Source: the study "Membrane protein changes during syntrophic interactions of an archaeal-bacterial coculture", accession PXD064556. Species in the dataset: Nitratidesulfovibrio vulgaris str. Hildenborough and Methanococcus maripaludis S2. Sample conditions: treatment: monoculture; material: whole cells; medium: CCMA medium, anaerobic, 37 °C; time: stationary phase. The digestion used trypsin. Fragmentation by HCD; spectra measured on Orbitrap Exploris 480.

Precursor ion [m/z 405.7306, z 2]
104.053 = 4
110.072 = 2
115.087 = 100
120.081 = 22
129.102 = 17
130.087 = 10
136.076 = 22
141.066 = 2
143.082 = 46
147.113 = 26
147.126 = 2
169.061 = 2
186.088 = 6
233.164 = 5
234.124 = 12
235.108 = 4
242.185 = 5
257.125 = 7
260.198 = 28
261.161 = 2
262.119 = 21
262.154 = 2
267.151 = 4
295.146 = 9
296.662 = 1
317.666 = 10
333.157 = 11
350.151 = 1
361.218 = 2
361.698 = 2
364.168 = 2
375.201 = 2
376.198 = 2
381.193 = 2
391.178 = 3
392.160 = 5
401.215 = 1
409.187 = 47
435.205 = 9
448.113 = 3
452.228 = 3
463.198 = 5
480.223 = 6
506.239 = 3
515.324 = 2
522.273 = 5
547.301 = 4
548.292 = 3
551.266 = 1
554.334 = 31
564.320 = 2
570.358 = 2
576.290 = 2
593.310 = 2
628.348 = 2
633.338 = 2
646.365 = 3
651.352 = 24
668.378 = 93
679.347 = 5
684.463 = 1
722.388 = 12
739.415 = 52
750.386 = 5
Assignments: 147.113 is y1 +K | 260.198 is y2 +L | 554.334 is y4 +FF | 668.378 is y5 +N | 739.415 is y6 +A | 143.082 is b2 +AA | 257.125 is b3 +N | 551.266 is b5 +FF | 129.102 is y1-H2O | 130.087 is y1-NH3 | 242.185 is y2-H2O | 651.352 is y5-NH3 | 722.388 is y6-NH3 | 361.698 is y6-NH3 2+ | 115.087 is a2 | 186.088 is internal-AN | 233.164 is internal-FL-CO | 234.124 is internal-NF-CO | 261.161 is internal-FL | 262.119 is internal-NF | 267.151 is internal-FF-CO | 295.146 is internal-FF | 333.157 is internal-ANF | 409.187 is internal-NFF | 480.223 is internal-ANFF | 522.273 is internal-NFFL | 120.081 is immonium F
Candidate: AANFFLK, near certain
Formula: C40H59N9O9
Precursor mass error: +3.8 ppm
Backbone bonds with an ion: 5 of 6
Source protein: Acetyl-CoA synthetase, AMP-forming-related (MMP1274, Q6LXS4)
Protein positions: 76-82
Taxon: Methanococcus maripaludis
Neutral mass: 809.447 Da